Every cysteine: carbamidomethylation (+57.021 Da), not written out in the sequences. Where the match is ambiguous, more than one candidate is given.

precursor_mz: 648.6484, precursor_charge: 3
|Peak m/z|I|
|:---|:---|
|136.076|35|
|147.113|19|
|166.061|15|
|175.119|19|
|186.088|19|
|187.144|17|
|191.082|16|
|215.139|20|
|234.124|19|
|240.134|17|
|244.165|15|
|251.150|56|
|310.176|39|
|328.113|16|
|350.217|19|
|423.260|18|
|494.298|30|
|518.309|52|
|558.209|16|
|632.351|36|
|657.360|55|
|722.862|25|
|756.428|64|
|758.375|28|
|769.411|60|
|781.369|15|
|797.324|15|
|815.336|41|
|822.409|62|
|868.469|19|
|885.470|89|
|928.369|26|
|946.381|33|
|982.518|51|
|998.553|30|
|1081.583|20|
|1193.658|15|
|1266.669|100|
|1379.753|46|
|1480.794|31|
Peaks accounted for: 885.470 y7, 756.428 y6, 657.360 y5, 815.336 b7, 310.176 y2, 136.076 Y immonium, 946.381 b8, 998.553 y8, 494.298 y4, 928.369 b8-18, 147.113 y1, 423.260 y3, 240.134 b2-18, 328.113 internal PDD, 797.324 b7-18
ID: EKPDDTEMLEVYALYK
Match confidence: confident
Modifications: none
Monoisotopic mass: 1942.9234 Da
Backbone bonds with an ion: 9 of 15
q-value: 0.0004
Source protein: ACB domain-containing protein (NEMVEDRAFT_v1g81002, A7RG39)
Position in protein: 13-28
Taxon: Nematostella vectensis
Residues the ladder does not order: E1-E7

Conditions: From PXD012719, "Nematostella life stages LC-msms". Sample: Nematostella vectensis. Enzyme: trypsin. Source instrument: Q Exactive. Fragments with a clear isotope pattern were recalculated as singly charged ions.